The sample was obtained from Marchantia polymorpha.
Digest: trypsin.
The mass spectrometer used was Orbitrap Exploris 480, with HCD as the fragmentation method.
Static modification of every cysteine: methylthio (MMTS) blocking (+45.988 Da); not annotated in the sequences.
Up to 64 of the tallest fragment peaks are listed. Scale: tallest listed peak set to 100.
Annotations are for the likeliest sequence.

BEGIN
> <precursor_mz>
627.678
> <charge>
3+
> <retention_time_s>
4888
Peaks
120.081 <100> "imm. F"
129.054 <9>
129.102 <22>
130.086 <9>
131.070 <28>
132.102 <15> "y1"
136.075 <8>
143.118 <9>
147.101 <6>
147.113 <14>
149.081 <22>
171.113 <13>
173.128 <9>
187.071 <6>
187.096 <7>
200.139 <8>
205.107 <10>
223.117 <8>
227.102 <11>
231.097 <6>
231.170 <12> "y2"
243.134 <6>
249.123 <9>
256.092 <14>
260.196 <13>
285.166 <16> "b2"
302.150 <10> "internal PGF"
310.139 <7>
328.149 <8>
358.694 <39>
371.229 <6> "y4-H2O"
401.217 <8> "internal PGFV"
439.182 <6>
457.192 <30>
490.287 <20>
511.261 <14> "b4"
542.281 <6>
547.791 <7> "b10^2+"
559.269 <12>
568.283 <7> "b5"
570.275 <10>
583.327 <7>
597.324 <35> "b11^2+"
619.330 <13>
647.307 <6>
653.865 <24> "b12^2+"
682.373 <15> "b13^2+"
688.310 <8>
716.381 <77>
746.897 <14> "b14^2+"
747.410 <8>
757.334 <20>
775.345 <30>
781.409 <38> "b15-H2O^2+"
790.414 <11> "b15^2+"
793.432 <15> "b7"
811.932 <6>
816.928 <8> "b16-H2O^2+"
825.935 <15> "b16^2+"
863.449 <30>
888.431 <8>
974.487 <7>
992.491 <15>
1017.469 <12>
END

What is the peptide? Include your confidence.
1. RQPEGPKPGFVLGESAVL, high, 99%